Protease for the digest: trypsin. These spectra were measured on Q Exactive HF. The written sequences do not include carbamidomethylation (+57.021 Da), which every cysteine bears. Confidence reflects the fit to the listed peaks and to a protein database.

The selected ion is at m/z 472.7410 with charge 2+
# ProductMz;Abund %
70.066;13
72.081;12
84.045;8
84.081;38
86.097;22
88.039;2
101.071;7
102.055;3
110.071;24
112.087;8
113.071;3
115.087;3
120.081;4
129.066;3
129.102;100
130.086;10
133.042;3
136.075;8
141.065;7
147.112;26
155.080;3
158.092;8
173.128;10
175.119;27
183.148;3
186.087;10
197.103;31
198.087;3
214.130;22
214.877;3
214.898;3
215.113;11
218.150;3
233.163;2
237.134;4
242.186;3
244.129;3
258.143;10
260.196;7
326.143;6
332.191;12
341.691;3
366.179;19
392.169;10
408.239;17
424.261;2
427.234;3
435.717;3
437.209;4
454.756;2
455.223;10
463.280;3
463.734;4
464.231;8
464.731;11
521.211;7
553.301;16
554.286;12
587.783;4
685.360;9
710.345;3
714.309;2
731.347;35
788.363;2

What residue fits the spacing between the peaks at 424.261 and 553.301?
The separation is 129.040, consistent with glutamate (E) at residue mass 129.043.

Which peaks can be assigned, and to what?
731.347,y6
197.103,b2-NH3
175.119,y1
214.130,b2
86.097,Imm-L/I
366.179,y6²⁺
553.301,b5
70.066,Imm-P
392.169,y3
84.045,Imm-E-H2O
464.231,parent-NH3²⁺
158.092,y1-NH3
112.087,Imm-R-NH3
521.211,y4
463.734,parent-H2O²⁺
102.055,Imm-E
133.042,Imm-C(cam)
435.717,y7-NH3²⁺
424.261,b4

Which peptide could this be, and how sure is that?
GRPLEGCR (probable, 95%)

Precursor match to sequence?
Theory gives m/z 472.7402; the error is then +1.8 ppm.